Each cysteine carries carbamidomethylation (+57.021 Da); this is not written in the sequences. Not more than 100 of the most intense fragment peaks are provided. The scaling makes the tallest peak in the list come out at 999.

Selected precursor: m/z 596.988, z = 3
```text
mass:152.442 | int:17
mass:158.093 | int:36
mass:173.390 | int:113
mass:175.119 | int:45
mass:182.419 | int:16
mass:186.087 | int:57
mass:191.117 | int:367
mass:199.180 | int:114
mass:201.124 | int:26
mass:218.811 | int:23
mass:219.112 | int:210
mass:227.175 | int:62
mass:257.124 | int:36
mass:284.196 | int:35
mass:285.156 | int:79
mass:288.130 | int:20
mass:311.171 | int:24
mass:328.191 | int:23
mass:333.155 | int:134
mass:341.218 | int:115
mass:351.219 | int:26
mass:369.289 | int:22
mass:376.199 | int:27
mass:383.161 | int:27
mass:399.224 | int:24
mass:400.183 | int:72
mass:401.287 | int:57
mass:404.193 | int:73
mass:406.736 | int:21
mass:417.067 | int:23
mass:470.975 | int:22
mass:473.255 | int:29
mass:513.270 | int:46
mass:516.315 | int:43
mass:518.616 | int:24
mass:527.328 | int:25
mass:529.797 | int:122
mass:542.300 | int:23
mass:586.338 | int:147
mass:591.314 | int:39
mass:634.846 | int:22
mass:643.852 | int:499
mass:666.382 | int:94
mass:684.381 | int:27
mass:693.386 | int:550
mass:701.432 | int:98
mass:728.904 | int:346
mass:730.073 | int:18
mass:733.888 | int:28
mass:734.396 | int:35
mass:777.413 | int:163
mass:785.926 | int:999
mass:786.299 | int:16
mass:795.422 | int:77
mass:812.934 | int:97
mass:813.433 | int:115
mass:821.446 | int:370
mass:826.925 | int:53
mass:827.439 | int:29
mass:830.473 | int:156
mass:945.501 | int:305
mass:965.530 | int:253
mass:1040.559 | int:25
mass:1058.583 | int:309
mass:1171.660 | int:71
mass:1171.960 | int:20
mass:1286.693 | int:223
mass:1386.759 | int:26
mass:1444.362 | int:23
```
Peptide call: FANAVDILDEGKDLLR
Reliability: secure, 99%
Other contenders: none
Explained intensity: 80%; Bonds covered: 13 of 15; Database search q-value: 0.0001; Protein: Hydroxyacylglutathione hydrolase (gloB1, A0A0D8FVL8)
Fragment assignments: 158.093 y1-NH3, 175.119 y1, 186.087 internal AN, 191.117 a2, 219.112 b2, 257.124 internal ANA, 285.156 internal NAV, 333.155 b3, 351.219 y6++, 376.199 a4, 399.224 internal AVDI, 400.183 internal NAVD, 401.287 y3, 404.193 b4, 406.736 y7-H2O++, 473.255 y8++, 516.315 y4, 529.797 y9++, 586.338 y10++, 591.314 p-NH3+++, 634.846 y11-H2O++, 643.852 y11++, 684.381 y12-H2O++, 693.386 y12++, 701.432 y6, 728.904 y13++, 777.413 y14-NH3++, 785.926 y14++, 812.934 y15-NH3++, 813.433 y15-NH3++ isotope, 821.446 y15++, 830.473 y7, 945.501 y8, 1058.583 y9, 1171.660 y10, 1286.693 y11
Probably co-isolated: LLGLEPIDPPK, 2+, precursor 596.35. Ions: 227.175 b2, 284.196 b3, 341.218 y3, 666.382 y6, 795.422 y7, 965.530 y9

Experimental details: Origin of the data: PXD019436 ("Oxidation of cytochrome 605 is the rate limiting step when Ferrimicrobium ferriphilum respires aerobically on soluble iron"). The material is from Ferrimicrobium acidiphilum DSM 19497. Conditions of this sample: run type: fraction series; strain: DSM 19497; material: cells; fraction: basic reverse phase fraction 11. The proteins had been digested by trypsin. MS instrument: Orbitrap Fusion | fragmentation: HCD.